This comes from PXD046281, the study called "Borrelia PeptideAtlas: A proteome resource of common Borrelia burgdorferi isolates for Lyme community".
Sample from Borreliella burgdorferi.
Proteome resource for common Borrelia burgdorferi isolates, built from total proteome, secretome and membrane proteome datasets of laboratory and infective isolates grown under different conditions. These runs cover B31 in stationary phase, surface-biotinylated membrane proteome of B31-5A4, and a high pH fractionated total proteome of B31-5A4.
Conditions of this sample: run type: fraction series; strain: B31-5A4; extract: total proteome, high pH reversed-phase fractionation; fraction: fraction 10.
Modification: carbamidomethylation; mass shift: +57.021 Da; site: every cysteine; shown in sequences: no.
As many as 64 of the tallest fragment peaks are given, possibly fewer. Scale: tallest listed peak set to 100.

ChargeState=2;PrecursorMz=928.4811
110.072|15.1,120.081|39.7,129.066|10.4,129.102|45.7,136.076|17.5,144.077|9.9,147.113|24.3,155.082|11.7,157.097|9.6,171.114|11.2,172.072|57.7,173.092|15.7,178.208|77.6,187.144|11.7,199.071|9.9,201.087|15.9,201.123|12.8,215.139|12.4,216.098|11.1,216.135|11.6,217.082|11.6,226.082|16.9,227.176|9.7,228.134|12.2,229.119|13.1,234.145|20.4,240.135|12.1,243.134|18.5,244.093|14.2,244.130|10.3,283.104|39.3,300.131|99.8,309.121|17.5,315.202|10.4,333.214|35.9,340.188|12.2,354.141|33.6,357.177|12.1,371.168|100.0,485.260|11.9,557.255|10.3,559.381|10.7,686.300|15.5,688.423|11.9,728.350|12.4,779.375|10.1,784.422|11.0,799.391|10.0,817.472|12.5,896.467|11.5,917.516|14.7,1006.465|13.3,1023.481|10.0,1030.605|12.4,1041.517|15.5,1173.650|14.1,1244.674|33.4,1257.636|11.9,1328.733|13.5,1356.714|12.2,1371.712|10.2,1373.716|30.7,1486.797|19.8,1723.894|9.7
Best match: [+42.0106]-QQALEAENLEELIVSK
Match confidence: 0.90
Mods: acetylation on the N-terminus
Elemental formula: C80H134N20O30
Theoretical neutral mass: 1854.9575 Da
Precursor error: -5.3 ppm
Bonds covered: 9 of 15
Neutral mass: 1854.948 Da
Order not shown by the fragments: Q1-A3, A6-L9
Marked peaks:
mz,ion
129.10,y1-H2O+
147.11,y1+
216.14,y2-H2O+
234.15,y2+
315.20,y3-H2O+
333.21,y3+
559.38,y5+
688.42,y6+
817.47,y7+
1244.67,y11+
1373.72,y12+
1486.80,y13+